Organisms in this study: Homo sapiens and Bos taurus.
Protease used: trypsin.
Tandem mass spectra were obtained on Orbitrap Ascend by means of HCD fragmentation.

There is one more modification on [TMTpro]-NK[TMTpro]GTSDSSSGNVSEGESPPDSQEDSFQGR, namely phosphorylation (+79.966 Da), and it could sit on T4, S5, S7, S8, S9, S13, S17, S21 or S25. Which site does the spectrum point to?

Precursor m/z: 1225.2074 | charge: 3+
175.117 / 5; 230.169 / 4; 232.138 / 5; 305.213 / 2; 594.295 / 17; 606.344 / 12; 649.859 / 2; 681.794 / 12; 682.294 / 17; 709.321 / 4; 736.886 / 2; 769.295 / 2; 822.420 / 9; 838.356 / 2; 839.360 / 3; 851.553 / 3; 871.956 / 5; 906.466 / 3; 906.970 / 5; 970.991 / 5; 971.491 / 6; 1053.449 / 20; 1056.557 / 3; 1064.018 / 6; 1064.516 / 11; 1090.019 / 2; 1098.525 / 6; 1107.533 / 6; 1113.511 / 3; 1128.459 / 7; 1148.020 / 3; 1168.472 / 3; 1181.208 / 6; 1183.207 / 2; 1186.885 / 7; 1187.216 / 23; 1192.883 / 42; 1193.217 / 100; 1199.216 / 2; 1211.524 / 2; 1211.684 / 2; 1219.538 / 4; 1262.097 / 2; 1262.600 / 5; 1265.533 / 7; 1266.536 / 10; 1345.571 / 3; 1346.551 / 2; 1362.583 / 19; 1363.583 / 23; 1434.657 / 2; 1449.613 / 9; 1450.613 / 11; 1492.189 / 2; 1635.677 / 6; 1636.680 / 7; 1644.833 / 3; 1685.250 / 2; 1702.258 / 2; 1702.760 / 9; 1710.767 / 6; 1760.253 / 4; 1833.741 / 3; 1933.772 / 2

Take b(9)²⁺ at 736.886, b(11)²⁺ at 822.420 and b(12)²⁺ at 871.956: this evidence fits S13 and not S9. Placement on S13 fits y(13) at 1449.613 and y(15) at 1635.677; placement on S17 does not. S13 accounts for b(9)²⁺ at 736.886, b(11)²⁺ at 822.420 and b(12)²⁺ at 871.956, which S8 cannot do. So it is S13: [TMTpro]-NK[TMTpro]GTSDSSSGNVS[Phospho]EGESPPDSQEDSFQGR.

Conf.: very strong, 98%
Annotated peaks:
ion	m/z
y(1)	175.117
y(2)	232.138
whole tag	305.213
y(5)	594.295
b(6)²⁺	606.344
b(7)²⁺	649.859
y(12)²⁺	681.794
y(12)²⁺+i	682.294
y(6)	709.321
b(9)²⁺	736.886
b(11)²⁺	822.420
y(7)	838.356
y(7)+i	839.360
b(2)	851.553
b(12)²⁺	871.956
b(13)-H3PO4²⁺	906.466
b(13)-H3PO4²⁺+i	906.970
b(14)-H3PO4²⁺	970.991
b(14)-H3PO4²⁺+i	971.491
y(9)	1053.449
b(16)-H3PO4²⁺	1064.018
b(16)-H3PO4²⁺+i	1064.516
b(17)-H3PO4²⁺	1107.533
y(10)	1168.472
b(6)	1211.684
prec-NH3³⁺	1219.538
b(20)-H3PO4²⁺	1262.097
b(20)-H3PO4²⁺+i	1262.600
y(11)	1265.533
y(11)+i	1266.536
y(12)	1362.583
y(12)+i	1363.583
y(13)	1449.613
y(13)+i	1450.613
y(15)	1635.677
y(15)+i	1636.680
y(17)-H3PO4	1833.741